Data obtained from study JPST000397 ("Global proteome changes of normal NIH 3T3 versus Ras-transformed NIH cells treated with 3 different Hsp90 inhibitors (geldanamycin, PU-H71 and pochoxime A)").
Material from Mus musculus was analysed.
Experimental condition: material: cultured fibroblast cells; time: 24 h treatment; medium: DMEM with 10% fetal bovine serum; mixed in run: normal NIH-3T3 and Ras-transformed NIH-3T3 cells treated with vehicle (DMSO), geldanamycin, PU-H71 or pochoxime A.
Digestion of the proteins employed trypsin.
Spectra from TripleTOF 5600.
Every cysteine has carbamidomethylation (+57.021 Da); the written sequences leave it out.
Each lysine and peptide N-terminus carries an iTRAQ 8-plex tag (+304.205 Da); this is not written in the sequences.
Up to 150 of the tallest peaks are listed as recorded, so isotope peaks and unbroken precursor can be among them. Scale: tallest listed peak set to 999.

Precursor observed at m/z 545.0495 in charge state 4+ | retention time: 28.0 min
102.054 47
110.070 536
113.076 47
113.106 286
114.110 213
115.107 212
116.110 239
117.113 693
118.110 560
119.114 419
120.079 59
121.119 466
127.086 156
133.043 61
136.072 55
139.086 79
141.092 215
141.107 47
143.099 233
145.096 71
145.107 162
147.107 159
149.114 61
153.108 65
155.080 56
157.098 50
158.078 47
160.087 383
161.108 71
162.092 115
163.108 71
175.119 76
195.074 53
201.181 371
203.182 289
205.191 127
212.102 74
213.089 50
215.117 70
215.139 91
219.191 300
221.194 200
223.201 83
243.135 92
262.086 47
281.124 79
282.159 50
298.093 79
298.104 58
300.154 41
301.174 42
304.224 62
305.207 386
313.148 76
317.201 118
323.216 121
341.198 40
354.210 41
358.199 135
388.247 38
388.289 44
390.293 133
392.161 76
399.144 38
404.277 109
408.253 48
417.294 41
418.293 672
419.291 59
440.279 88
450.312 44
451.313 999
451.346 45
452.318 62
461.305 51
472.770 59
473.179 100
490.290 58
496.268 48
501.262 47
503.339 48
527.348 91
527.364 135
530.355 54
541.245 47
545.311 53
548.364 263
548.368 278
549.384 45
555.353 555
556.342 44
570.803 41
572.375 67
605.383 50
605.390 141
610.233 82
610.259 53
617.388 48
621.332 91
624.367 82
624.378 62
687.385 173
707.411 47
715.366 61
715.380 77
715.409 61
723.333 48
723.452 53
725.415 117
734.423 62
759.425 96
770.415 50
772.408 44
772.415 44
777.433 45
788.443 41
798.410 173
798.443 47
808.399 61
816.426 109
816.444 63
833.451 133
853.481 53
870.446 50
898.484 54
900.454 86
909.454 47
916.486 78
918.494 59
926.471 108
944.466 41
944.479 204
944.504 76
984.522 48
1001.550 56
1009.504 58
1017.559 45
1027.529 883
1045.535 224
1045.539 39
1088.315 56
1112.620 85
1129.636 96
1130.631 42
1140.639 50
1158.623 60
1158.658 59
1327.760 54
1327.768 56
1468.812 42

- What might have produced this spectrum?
  IHCTQTLLEGDGPK (prob. 0.99)

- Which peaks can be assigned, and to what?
  y1 451.313 | y2 548.368 | y3 605.390 | y5 777.433 | b1 418.293 | b2 555.353 | b3 715.380 | b3++ 358.199 | b4 816.426 | b5 944.504 | b6 1045.535 | b7 1158.623 | y2-H2O 530.355 | y5-H2O 759.425 | y7-H2O 1001.550 | b4-H2O 798.410 | b5-H2O 926.471 | b6-H2O 1027.529 | b7-H2O++ 570.803 | a1 390.293 | a2 527.364 | a3 687.385 | a7 1130.631 | int(LEG) 300.154 | int(HCT) 399.144 | Imm-E 102.054 | Imm-H 110.070 | Imm-C(cam) 133.043 | reporter ion 113.106 | reporter ion 114.110 | reporter ion 115.107 | reporter ion 116.110 | reporter ion 117.113 | reporter ion 118.110 | reporter ion 119.114 | reporter ion 121.119 | y1 13C 452.318